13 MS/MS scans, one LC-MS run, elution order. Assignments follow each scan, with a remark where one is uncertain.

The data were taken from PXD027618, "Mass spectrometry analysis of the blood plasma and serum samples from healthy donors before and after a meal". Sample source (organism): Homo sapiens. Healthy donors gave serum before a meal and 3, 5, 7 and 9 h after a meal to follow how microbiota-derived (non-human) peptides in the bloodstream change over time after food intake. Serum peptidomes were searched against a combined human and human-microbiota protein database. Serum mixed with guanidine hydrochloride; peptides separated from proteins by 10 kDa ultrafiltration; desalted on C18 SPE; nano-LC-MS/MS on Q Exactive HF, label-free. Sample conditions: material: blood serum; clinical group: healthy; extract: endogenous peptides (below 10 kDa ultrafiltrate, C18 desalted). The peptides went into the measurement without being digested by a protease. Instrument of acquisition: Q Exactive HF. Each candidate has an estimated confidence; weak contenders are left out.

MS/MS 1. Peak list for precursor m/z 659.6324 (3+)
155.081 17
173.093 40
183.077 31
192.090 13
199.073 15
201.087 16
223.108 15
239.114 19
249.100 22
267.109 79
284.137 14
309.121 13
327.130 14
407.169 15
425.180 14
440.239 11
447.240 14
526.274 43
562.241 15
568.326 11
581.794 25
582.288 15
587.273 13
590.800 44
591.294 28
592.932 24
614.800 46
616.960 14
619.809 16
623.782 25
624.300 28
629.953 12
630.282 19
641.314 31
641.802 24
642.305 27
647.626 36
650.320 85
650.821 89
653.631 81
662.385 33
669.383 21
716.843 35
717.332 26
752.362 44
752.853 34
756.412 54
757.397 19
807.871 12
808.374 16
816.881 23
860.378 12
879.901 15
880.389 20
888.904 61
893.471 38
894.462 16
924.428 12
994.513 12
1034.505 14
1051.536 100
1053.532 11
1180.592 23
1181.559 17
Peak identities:
y3 284.137
y4 440.239
y5 568.326
y6 669.383
y7 756.412
y8 893.471
y8 2+ 447.240
y9 994.513
y10 1051.536
y10 2+ 526.274
y11 1180.592
y11 2+ 590.800
y13 2+ 716.843
y14 2+ 752.362
y15 2+ 816.881
y16 2+ 860.378
y17 2+ 888.904
y17 3+ 592.932
y18 2+ 924.428
b2 201.087
y10-NH3 1034.505
y11-H2O 2+ 581.794
y11-NH3 2+ 582.288
y12-H2O 2+ 650.320
y12-NH3 2+ 650.821
y15-H2O 2+ 807.871
y15-NH3 2+ 808.374
y17-H2O 2+ 879.901
y17-NH3 2+ 880.389
b2-H2O 183.077
b4-H2O 327.130
a2 173.093
precursor-H2O 3+ 653.631
internal TH 239.114
internal HE-H2O 249.100
internal HE 267.109
internal HEGT 425.180
y11 2+ isotope 591.294
y13 2+ isotope 717.332
y14 2+ isotope 752.853
y8 isotope 894.462
Top hit: EAGSEADHEGTHSTKRGHA (99%)
Formula: C78H121N29O32
Monoisotopic mass: 1975.8732 Da
Intensity explained: 73%

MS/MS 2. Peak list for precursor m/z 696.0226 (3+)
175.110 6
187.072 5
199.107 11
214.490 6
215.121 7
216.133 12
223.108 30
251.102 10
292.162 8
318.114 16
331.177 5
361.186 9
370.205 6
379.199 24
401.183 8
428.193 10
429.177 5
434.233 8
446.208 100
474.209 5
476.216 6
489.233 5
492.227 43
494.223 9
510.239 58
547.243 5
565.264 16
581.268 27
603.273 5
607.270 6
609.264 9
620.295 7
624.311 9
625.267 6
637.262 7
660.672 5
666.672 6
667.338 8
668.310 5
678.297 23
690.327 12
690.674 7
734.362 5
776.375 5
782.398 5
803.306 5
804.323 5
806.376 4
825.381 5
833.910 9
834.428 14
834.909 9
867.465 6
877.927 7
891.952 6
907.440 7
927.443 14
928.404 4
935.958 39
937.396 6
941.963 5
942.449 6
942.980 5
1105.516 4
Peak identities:
y6 734.362
y8 2+ 489.233
y9 1105.516
y15 2+ 833.910
y16 2+ 907.440
y17 2+ 935.958
y17 3+ 624.311
b2 216.133
b16 2+ 877.927
b17 2+ 941.963
y2-NH3 187.072
y15-NH3 2+ 825.381
y17-NH3 2+ 927.443
b2-NH3 199.107
b13-NH3 2+ 668.310
precursor-NH3 3+ 690.327
b17 2+ isotope 942.449
Top hit: SKGFGGKYGVQKDRMDKNA (90%)
Formula: C89H144N28O28S
Monoisotopic mass: 2085.0426 Da
Intensity explained: 21%

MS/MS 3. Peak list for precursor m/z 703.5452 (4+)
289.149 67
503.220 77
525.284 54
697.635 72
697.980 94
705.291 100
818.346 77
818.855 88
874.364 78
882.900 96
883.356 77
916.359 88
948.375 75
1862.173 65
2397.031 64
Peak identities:
y4 525.284
y14 2+ 818.346
y15 2+ 882.900
y16 2+ 948.375
b4 503.220
b6 705.291
b8 916.359
y15-NH3 2+ 874.364
y14 2+ isotope 818.855
Top hit: NEKMSDPNMEANSHYGHNDDVRNH (90%)
Formula: C112H167N39O43S2
Monoisotopic mass: 2810.1521 Da
Intensity explained: 63%

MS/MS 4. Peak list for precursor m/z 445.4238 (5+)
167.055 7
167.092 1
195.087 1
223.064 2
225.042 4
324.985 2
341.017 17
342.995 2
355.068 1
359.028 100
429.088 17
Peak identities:
b2 195.087
a2 167.092
Top hit: GHVELEEELLDGGLRELWE (60%)

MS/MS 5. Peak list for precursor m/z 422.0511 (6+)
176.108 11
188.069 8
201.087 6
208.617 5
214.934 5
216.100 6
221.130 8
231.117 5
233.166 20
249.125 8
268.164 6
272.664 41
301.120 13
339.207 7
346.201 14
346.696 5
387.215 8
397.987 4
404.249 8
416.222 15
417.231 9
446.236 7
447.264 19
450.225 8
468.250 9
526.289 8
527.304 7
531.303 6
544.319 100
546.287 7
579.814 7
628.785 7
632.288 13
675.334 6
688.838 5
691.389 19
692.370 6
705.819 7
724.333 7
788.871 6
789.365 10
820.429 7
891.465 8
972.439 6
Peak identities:
y4 447.264
y5 544.319
y5 2+ 272.664
y6 691.389
y6 2+ 346.201
y7 820.429
y8 891.465
y8 2+ 446.236
y11 2+ 579.814
a2 233.166
internal AE 201.087
internal TN 216.100
internal FT-CO 221.130
internal FT-H2O 231.117
internal FT 249.125
internal PGI 268.164
internal PGIA 339.207
internal PGIAE 468.250
Top hit: IFTNTKESSSHHPGIAEFPSRGK (90%)
Formula: C111H171N33O35
Monoisotopic mass: 2526.2615 Da
Intensity explained: 60%

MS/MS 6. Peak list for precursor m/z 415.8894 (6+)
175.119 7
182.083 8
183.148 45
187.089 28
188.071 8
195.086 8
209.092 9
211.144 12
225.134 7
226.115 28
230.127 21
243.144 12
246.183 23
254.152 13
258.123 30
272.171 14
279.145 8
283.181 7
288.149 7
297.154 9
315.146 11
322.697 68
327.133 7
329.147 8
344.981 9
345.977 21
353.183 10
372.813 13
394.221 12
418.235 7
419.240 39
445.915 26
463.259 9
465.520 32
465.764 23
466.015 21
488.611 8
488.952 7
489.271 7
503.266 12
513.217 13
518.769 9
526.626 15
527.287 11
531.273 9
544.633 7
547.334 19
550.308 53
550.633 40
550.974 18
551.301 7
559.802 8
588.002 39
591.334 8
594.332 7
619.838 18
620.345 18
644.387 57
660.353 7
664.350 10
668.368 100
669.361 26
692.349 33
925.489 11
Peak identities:
y1 175.119
y2 272.171
y3 419.240
y4 547.334
y5 644.387
y5 2+ 322.697
y8 925.489
y8 2+ 463.259
y9 2+ 527.287
y10 2+ 591.334
y11 2+ 619.838
y12 2+ 668.368
y12 3+ 445.915
y13 3+ 488.611
y14 3+ 526.626
y15 3+ 550.308
y16 3+ 588.002
y17 3+ 620.345
b2 258.123
b3 315.146
y9-NH3 2+ 518.769
b5-H2O 513.217
a2 230.127
internal PL-CO 183.148
internal GH 195.086
internal PL 211.144
internal NK 243.144
internal KPG 283.181
y13 3+ isotope 488.952
y15 3+ isotope 550.633
y15 3+ 2nd isotope 550.974
y15 3+ 3rd isotope 551.301
Top hit: AWGESTPLANKPGKQSGHPKFPR (99%)
Formula: C112H172N34O31
Monoisotopic mass: 2489.2928 Da
Intensity explained: 63%

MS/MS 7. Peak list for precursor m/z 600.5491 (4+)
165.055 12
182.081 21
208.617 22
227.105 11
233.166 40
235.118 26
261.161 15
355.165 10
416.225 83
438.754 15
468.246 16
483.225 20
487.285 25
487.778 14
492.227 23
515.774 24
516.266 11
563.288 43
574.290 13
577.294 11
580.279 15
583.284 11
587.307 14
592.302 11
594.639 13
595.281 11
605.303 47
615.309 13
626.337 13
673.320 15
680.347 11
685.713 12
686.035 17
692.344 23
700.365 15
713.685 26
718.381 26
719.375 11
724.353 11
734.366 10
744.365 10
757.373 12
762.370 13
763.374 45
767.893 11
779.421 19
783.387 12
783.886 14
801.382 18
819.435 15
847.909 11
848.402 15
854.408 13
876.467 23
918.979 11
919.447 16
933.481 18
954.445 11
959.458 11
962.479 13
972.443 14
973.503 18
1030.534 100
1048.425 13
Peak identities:
y4 416.225
y4 2+ 208.617
y5 563.288
y6 692.344
y7 763.374
y8 876.467
y9 933.481
y10 1030.534
y10 2+ 515.774
y15 2+ 783.387
y16 2+ 847.909
y18 2+ 962.479
y20 3+ 713.685
b2 261.161
b5 577.294
b14 2+ 762.370
b16 2+ 854.408
b17 2+ 918.979
a2 233.166
internal HP 235.118
internal PGIAE 468.246
internal PGIAEF 615.309
y15 2+ isotope 783.886
y16 2+ isotope 848.402
Top hit: IFTNTKESSSHHPGIAEFPSRG (99%)
Formula: C105H159N31O34
Monoisotopic mass: 2398.1666 Da
Intensity explained: 51%

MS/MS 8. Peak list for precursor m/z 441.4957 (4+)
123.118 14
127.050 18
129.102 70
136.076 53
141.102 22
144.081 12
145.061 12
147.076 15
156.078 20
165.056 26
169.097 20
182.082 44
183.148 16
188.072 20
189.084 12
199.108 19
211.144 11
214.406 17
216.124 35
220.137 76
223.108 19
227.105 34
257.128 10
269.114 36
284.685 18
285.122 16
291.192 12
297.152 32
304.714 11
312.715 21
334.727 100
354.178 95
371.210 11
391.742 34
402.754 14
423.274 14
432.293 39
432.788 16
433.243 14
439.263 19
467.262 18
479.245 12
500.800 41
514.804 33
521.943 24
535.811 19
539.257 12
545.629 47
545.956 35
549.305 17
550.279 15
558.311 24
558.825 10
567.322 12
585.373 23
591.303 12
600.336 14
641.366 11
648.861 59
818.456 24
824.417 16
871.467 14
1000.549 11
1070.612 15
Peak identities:
y1 182.082
y2 269.114
y4 479.245
y7 871.467
y9 1070.612
y9 2+ 535.811
y10 2+ 600.336
y11 2+ 648.861
b2 169.097
b3 297.152
b4 354.178
b5 467.262
a2 141.102
a5 439.263
internal AQG 257.128
Imm-Y 136.076
Top hit: PAQGIPEAKVRHPLSY (99%)
Formula: C80H127N23O22
Monoisotopic mass: 1761.9526 Da
Intensity explained: 30%

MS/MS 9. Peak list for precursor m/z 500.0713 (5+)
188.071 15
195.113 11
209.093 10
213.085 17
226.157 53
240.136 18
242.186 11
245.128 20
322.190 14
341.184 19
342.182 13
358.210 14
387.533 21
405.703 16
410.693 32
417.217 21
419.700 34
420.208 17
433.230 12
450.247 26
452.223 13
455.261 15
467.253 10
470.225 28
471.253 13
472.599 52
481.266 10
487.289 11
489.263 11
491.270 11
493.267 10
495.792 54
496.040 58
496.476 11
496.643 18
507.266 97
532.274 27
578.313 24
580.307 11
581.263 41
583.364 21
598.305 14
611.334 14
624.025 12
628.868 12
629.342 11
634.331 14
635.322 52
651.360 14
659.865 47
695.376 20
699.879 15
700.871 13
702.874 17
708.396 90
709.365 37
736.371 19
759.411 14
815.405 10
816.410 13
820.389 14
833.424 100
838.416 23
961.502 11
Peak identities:
y2 322.190
y3 450.247
y4 507.266
y5 578.313
y6 635.322
y7 736.371
y8 833.424
y8 2+ 417.217
y9 961.502
y9 2+ 481.266
y11 2+ 611.334
y12 2+ 659.865
y13 2+ 708.396
y13 3+ 472.599
y4-H2O 489.263
y8-H2O 815.405
y8-NH3 816.410
y12-NH3 2+ 651.360
y13-NH3 2+ 699.879
b5-H2O 581.263
b6-H2O 709.365
b7-H2O 2+ 419.700
b9-H2O 2+ 532.274
b12-H2O 2+ 702.874
b13-H2O 2+ 759.411
precursor-H2O 5+ 496.476
internal PP 195.113
internal PD 213.085
internal KP 226.157
internal LK 242.186
internal PF 245.128
internal KPD 341.184
internal PPF 342.182
internal PFL 358.210
internal PPFL 455.261
internal EKPD 470.225
internal PPFLK 583.364
internal PDKEPK 695.376
b7-H2O 2+ isotope 420.208
Top hit: EEKPDKEPKPPFLKPTGAGQRF (99%)
Formula: C114H178N30O33
Monoisotopic mass: 2495.3173 Da
Intensity explained: 71%

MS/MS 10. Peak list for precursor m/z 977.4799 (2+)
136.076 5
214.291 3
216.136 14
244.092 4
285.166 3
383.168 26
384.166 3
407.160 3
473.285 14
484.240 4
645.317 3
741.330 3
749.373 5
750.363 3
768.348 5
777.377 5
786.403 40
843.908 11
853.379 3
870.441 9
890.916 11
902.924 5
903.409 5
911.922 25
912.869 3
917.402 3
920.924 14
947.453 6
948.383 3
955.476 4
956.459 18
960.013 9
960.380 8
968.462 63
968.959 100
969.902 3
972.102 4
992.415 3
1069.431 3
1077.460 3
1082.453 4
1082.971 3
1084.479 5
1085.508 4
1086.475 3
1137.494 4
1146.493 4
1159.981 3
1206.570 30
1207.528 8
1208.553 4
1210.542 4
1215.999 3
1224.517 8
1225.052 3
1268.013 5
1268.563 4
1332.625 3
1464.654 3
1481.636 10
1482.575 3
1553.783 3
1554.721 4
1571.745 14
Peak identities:
y4 473.285
y6 645.317
y9 870.441
y15 1571.745
y15 2+ 786.403
y16 2+ 843.908
b3 383.168
b8 955.476
b9 1084.479
b14 1481.636
b14 2+ 741.330
b17 2+ 911.922
y9-NH3 853.379
y15-H2O 1553.783
y15-NH3 1554.721
y15-H2O 2+ 777.377
b14-NH3 1464.654
b15-NH3 2+ 768.348
b17-H2O 2+ 902.924
b17-NH3 2+ 903.409
precursor-H2O 2+ 968.462
precursor-NH3 2+ 968.959
internal GDA 244.092
Imm-Y 136.076
b3 isotope 384.166
Top hit: (pyro)-QRDPVGRYEPAGGDANRL (90%)
Formula: C82H128N28O28
Monoisotopic mass: 1952.9453 Da
Intensity explained: 63%

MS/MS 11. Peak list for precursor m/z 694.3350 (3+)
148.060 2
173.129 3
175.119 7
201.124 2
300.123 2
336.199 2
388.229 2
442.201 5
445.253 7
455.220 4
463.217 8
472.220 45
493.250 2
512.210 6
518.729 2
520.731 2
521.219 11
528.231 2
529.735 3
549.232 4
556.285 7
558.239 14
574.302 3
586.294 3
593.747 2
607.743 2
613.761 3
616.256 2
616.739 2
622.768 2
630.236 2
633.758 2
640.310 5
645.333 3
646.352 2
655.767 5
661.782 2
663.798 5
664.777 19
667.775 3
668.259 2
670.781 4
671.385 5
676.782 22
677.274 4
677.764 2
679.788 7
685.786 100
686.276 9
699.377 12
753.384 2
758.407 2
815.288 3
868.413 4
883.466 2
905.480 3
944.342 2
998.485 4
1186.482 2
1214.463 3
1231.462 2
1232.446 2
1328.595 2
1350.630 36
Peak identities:
y1 148.060
y4 455.220
y6 640.310
y7 753.384
y8 868.413
b2 201.124
b5 586.294
b6 699.377
b8 883.466
b9 998.485
b12 1328.595
a2 173.129
a6 671.385
Top hit: SLDRNLPSDSQDLGQHGLE (90%)
Formula: C85H137N27O34
Monoisotopic mass: 2079.9821 Da
Intensity explained: 11%

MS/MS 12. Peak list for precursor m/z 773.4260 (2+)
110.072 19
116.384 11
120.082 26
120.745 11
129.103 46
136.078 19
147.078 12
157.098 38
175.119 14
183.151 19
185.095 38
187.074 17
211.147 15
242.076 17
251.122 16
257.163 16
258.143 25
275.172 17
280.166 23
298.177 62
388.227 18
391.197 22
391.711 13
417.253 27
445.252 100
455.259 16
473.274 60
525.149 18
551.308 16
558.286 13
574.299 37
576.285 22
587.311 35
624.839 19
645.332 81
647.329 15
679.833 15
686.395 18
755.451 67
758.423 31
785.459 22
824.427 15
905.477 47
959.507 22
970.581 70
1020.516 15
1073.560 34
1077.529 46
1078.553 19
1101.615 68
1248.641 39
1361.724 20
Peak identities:
y2 275.172
y4 473.274
y5 587.311
y6 686.395
y7 785.459
y9 970.581
y10 1101.615
y10 2+ 551.308
y11 1248.641
y11 2+ 624.839
y12 1361.724
b2 185.095
b3 298.177
b4 445.252
b5 576.285
b9 959.507
b10 1073.560
y1-H2O 129.103
y2-H2O 257.163
y2-NH3 258.143
y4-H2O 455.259
b3-H2O 280.166
b5-H2O 558.286
a2 157.098
a4 417.253
internal PL-CO 183.151
internal PL 211.147
Imm-F 120.082
Top hit: SPLFMGKVVNPTQK (99%)
Formula: C70H116N18O19S
Monoisotopic mass: 1544.8385 Da
Intensity explained: 61%

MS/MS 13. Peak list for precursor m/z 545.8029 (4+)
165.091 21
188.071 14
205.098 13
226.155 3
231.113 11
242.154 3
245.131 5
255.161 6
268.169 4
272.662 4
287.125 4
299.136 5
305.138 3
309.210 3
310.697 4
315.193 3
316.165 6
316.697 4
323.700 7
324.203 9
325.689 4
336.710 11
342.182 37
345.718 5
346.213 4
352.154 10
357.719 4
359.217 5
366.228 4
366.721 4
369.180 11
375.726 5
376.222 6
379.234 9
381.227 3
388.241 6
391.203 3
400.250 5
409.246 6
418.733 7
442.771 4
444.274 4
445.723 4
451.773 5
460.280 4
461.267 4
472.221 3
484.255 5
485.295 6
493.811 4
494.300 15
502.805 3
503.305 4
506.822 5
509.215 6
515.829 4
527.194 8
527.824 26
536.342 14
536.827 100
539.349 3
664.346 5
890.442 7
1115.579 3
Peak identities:
y6 664.346
y8 890.442
y8 2+ 445.723
y10 1115.579
y3-NH3 342.182
y4-NH3 2+ 245.131
Top hit: KYYLQGAKIPKPEASFSPR (60%)